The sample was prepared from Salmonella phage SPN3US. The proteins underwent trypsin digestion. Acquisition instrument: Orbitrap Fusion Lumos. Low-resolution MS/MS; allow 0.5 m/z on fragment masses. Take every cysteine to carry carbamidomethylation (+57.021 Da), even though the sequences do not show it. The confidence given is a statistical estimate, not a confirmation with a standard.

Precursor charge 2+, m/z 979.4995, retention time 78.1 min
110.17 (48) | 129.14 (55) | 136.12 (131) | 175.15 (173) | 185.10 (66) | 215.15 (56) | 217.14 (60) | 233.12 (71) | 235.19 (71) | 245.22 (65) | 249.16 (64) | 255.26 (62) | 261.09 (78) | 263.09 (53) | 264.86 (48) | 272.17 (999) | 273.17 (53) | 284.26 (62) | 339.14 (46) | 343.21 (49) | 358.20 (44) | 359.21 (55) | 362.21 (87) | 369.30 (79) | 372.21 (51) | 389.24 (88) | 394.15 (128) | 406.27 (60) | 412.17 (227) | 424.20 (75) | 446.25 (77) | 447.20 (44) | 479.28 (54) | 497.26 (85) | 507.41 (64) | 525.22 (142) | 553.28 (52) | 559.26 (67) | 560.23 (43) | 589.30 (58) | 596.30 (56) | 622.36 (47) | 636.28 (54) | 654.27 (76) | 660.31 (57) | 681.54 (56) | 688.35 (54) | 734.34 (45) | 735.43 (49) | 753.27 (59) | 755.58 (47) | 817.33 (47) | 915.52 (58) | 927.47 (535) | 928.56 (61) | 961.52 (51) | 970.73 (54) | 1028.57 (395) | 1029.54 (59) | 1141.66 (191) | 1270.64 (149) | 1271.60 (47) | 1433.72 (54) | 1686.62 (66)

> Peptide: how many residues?
16 residues in total.

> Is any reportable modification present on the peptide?
Affirmative: oxidation on M3.

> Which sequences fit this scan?
YTM[Oxidation]LYEITPQIAETIR, probability 0.99

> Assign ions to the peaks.
175.15 y1, 389.24 y3, 589.30 y5, 927.47 y8, 1028.57 y9, 1141.66 y10, 1270.64 y11, 1433.72 y12, 412.17 b3, 525.22 b4, 688.35 b5, 817.33 b6, 372.21 y3-NH3, 394.15 b3-H2O, 497.26 a4, 660.31 a5, 928.56 y8 13C, 1029.54 y9 13C, 1271.60 y11 13C

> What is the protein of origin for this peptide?
Putative virion structural protein 6 (SPN3US_0062, G5DEF5), residues 170 to 185.